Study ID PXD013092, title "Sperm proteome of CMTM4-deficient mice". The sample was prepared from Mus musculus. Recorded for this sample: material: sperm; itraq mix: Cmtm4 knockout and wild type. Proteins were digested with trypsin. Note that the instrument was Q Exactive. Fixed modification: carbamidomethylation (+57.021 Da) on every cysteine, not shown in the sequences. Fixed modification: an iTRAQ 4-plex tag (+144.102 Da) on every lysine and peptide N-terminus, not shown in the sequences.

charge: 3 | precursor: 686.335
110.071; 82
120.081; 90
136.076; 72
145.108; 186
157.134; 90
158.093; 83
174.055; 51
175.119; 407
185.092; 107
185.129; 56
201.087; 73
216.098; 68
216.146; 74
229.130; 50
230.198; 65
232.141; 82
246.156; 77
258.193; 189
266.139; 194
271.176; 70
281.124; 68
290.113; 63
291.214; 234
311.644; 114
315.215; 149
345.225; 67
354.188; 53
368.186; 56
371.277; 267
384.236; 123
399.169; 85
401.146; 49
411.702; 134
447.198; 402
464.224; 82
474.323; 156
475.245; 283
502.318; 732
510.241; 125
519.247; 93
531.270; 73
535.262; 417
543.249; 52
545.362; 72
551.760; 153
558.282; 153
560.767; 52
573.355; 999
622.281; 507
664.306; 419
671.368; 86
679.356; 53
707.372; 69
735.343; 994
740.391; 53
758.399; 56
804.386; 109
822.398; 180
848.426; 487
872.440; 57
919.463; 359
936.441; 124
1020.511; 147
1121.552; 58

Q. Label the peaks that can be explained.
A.
y1	175.119
y2	246.156
y3	464.224
y4	535.262
y5	664.306
y6	735.343
y7	848.426
y8	919.463
y9	1020.511
y10	1121.552
b1	216.146
b2	315.215
b3	475.245
b4	622.281
b6	822.398
b7	936.441
y1-17	158.093
y2-17	229.130
y3-17	447.198
b4-64	558.282
b5-64	671.368
b6-64	758.399
b6-18	804.386
b7-64	872.440
internal AI-28	157.134
internal AI	185.129
internal AE	201.087
internal NT	216.098
internal AW(+31.99)	290.113
intact tag	145.108

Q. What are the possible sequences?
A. AVCM(+15.99)LSNTTAIAEAW(+31.99)AR
Confidence: fairly confident

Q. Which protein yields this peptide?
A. Tubulin alpha-1A chain (Tuba1a, P68369), residues 374 to 390; the same sequence is also encoded elsewhere (other genes: 6).

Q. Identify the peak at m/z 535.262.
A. That's y4 at m/z 535.262, in other words the last 4 residues (AWAR), charge 1+.

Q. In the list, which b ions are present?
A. b1, b2, b3, b4, b6 and b7.

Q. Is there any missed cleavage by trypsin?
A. Count: 0.